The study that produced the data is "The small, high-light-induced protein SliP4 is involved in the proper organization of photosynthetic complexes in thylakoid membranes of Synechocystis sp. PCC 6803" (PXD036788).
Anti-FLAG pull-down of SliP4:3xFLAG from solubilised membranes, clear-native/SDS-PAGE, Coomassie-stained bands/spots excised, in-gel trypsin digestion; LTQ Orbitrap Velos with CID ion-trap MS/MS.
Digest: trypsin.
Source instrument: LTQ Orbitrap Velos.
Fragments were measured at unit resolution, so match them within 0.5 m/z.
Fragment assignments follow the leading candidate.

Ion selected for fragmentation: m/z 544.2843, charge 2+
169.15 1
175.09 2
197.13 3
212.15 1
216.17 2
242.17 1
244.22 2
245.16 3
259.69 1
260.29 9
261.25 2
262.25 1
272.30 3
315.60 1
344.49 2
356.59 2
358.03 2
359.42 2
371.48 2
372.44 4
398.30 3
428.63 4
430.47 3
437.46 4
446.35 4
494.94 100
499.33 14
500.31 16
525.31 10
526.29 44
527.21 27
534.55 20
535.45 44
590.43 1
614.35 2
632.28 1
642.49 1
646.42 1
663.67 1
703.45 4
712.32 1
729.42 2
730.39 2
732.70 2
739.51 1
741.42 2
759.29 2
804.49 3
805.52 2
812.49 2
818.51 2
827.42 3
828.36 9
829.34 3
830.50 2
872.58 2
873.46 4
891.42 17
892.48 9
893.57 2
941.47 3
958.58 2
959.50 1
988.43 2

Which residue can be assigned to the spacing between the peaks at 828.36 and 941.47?
The difference is 113.11, which corresponds to leucine or isoleucine (L/I), residue mass 113.08.

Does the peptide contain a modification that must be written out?
No, none to report.

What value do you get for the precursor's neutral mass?
(m/z − 1.00728) × 2 = 1086.554 Da.

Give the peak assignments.
y2 +IK = 260.29; y6 = 703.45; y7 +T = 804.49; y8 +S = 891.42; y8 2+ = 446.35; y9 +P = 988.43; y9 2+ = 494.94; b2 +VP = 197.13; b5 +STN = 499.33; b8 +EAE = 828.36; b9 +I = 941.47; y8-H2O = 873.46; parent-H2O 2+ = 535.45; y7 M+1 = 805.52; b8 M+1 = 829.34; y8 M+1 = 892.48

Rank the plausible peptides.
VPSTNEAEIK
Probability: 99%

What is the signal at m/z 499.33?
m/z 499.33 is due to b5, that is, the first 5 residues (VPSTN), charge 1+.

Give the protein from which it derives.
UPF0053 protein sll1254 (sll1254, P74078), residues 154 to 163.